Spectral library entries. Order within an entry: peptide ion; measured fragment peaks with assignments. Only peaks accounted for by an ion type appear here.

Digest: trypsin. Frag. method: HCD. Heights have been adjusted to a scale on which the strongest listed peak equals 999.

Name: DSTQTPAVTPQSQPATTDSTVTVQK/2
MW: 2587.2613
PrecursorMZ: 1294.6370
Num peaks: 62
169.097 191 internal PA
171.113 34 internal AV
199.107 31 internal TP
201.123 67 internal VT
203.066 35 b2
212.103 109 internal TQ-H2O
226.118 122 internal PQ
230.113 169 internal TQ
252.134 35 internal TPA-H2O
257.160 73 y2-H2O
258.144 115 y2-NH3
268.165 135 internal PAV
270.144 105 internal TPA
275.171 164 y2
286.103 114 b3-H2O
295.140 41 internal PQS-H2O
304.113 44 b3
313.150 90 internal PQS
331.160 59 internal TQT
369.213 204 internal TPAV
374.239 83 y3
414.161 45 b4-H2O
432.173 70 b4
441.209 104 internal PQSQ
475.286 308 y4
486.219 126 internal PATTD
515.208 193 b5-H2O
516.198 43 b5-NH3
533.219 355 b5
574.355 59 y5
612.263 33 b6-H2O
683.299 59 b7-H2O
701.308 80 b7
762.435 116 y7
772.384 41 a8
782.366 210 b8-H2O
800.376 458 b8
844.425 84 y16++
877.459 76 y8
883.412 183 b9-H2O
894.952 65 y17++
901.424 431 b9
978.510 98 y9
1028.529 468 y20++
1079.055 102 y21++
1079.556 231 y10
1213.566 77 b12
1229.637 37 y12-H2O
1247.646 708 y12
1285.634 111 prec-H2O++
1286.129 277 prec-NH3++
1323.623 39 b13-H2O
1324.625 39 b13-H2O iso1
1341.626 151 b13
1358.686 43 y13-NH3
1375.706 49 y13
1462.739 120 y14
1669.833 43 y16-H2O
1670.826 68 y16-NH3
1687.845 999 y16
1788.895 667 y17
1887.959 88 y18
Probability correct: 99%

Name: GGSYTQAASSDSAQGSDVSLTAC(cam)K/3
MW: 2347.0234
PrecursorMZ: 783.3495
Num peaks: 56
157.060 100 internal SS-H2O
159.076 168 internal AS
175.071 147 internal SS
187.108 77 internal VS
200.102 165 internal QA
201.123 63 internal SL
202.082 84 b3
203.066 100 internal SD
230.113 122 internal TQ
272.087 129 internal SSD-H2O
290.098 99 internal SSD
301.150 81 internal TQA
307.143 526 y2
337.150 111 a4
347.135 108 b4-H2O
361.134 125 internal ASSD
365.144 81 b4
378.179 350 y3
388.146 57 internal QGSD
448.175 100 b5-H2O
461.219 72 y4-H2O
466.194 133 b5
479.227 620 y4
519.251 83 y10++
574.274 147 y11-H2O++
576.233 130 b6-H2O
583.281 158 y11++
592.311 180 y5
594.252 192 b6
647.273 199 b7-H2O
648.266 122 b7-NH3
665.289 255 b7
679.343 999 y6
718.310 203 b8-H2O
736.323 444 b8
763.342 118 y15++
777.345 231 prec-H2O+++
778.415 259 y7
806.859 404 y16++
823.358 150 b9
842.378 201 y17++
842.881 251 y17++ iso1
876.419 102 y8-NH3
877.899 149 y18++
893.442 309 y8
941.933 113 y19++
980.475 294 y9
992.450 62 y20++
1019.484 107 y10-H2O
1025.423 60 b11
1037.491 974 y10
1112.439 80 b12
1148.539 191 y11-NH3
1183.484 93 b13
1236.578 67 y12
1311.544 98 b14
Probability correct: 99%